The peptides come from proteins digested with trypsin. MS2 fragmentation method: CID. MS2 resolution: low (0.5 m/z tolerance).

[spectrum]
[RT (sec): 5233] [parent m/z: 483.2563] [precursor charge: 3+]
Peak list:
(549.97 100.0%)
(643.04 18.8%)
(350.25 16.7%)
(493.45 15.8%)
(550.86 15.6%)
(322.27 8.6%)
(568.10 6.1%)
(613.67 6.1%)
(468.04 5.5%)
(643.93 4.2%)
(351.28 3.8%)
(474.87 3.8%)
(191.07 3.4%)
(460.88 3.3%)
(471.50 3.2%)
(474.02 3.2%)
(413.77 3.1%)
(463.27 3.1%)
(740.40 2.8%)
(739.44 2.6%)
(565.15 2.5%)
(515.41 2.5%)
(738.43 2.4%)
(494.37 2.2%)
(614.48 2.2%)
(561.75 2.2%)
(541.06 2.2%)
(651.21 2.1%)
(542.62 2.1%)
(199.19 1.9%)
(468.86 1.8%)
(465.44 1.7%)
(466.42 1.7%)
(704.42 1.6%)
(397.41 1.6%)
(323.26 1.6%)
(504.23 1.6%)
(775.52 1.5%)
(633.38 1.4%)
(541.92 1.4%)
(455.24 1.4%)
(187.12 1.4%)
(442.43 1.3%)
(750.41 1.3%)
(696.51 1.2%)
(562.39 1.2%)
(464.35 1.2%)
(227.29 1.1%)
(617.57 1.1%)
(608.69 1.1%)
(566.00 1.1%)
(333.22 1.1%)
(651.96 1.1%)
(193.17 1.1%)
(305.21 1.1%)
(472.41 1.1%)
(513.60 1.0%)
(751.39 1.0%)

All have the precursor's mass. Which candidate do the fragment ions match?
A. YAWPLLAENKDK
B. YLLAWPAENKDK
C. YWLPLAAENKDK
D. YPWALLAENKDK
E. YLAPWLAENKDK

Answer C: YWLPLAAENKDK.

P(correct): 99%
Peaks accounted for: 322.27 a2; 350.25 b2; 351.28 b2+i; 463.27 b3; 464.35 b3+i; 493.45 y9²⁺; 549.97 y10²⁺; 643.04 y11²⁺